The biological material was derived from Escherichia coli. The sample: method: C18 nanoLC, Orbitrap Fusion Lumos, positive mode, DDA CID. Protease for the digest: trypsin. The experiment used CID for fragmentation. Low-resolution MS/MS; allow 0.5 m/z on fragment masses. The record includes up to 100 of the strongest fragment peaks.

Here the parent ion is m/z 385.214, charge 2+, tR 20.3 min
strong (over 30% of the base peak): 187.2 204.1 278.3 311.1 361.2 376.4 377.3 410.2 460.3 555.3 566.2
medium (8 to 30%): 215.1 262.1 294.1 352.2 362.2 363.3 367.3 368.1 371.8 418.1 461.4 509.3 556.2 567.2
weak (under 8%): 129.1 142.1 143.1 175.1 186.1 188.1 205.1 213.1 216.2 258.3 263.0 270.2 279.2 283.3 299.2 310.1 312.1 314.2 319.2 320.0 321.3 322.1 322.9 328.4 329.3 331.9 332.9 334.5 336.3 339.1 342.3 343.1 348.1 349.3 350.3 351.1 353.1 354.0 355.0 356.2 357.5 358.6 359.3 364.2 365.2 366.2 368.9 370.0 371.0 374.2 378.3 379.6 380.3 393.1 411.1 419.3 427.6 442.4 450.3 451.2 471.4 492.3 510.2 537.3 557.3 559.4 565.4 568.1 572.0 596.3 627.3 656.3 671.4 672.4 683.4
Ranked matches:
1) TIHVDGK [98%]
Modifications: none; Bond coverage: 4 of 6; Source protein: NADH-quinone oxidoreductase subunit G (nuoG, Q8XCX2); Observed mass: 768.413 Da; Cleavage: one end was not made by the enzyme
Peak labels: 186.1 (y(2)-H2O), 187.2 (a(2)), 204.1 (y(2)), 215.1 (b(2)), 278.3 (y(5)++), 319.2 (y(3)), 352.2 (b(3)), 353.1 (b(3) iso1), 376.4 (parent-H2O++), 418.1 (y(4)), 419.3 (y(4) iso1), 451.2 (b(4)), 537.3 (y(5)-H2O), 555.3 (y(5)), 556.2 (y(5) iso1), 566.2 (b(5)), 567.2 (b(5) iso1)